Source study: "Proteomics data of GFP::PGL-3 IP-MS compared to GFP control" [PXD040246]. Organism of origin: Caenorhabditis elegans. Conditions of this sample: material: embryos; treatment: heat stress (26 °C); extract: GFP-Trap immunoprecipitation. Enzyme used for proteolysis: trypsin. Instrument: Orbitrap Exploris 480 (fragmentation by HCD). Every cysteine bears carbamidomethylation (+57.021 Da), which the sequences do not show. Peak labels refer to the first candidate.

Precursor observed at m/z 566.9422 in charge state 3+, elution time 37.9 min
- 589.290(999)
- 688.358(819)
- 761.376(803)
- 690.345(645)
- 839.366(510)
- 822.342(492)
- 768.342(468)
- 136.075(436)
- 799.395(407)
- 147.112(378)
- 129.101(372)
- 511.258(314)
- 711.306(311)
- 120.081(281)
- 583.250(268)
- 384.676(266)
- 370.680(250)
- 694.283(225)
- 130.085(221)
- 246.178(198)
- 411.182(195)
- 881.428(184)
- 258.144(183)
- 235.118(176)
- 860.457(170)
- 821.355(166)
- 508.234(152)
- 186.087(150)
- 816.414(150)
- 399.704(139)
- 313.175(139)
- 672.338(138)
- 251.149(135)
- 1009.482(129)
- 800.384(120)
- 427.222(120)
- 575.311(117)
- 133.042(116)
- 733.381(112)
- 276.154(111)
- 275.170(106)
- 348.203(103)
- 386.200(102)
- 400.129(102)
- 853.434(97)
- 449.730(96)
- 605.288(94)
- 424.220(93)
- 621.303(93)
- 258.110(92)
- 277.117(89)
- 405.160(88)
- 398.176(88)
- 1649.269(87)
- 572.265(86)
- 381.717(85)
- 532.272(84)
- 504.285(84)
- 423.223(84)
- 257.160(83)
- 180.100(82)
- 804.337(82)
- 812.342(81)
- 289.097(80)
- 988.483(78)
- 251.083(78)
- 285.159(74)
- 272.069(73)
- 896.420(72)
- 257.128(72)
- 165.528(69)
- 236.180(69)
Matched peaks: 147.112 y1 | 276.154 y2 | 423.223 y3 | 583.250 y4 | 711.306 y5 | 839.366 y6 | 1009.482 y8 | 504.285 b4 | 575.311 b5 | 690.345 b6 | 761.376 b7 | 860.457 b8 | 129.101 y1-H2O | 130.085 y1-NH3 | 258.144 y2-H2O | 694.283 y5-NH3 | 821.355 y6-H2O | 822.342 y6-NH3 | 411.182 y6-H2O^2+ | 672.338 b6-H2O | 768.342 b13-NH3^2+ | 733.381 a7 | 258.110 internal-ADA | 277.117 internal-EF | 289.097 internal-QC | 120.081 imm F | 133.042 imm C(cam)
Top candidate: KVEFADAVQQCFEK (confident)
Mods: only the fixed ones
Elemental formula: C75H115N19O24S
Monoisotopic mass: 1697.8083 Da
Error: -2.1 ppm
Share of listed intensity explained: 48%
Source protein: GILT-like protein F37H8.5 (F37H8.5, O17861)
Position in protein: 168-181
Species: Caenorhabditis elegans
Precursor neutral mass: 1697.805 Da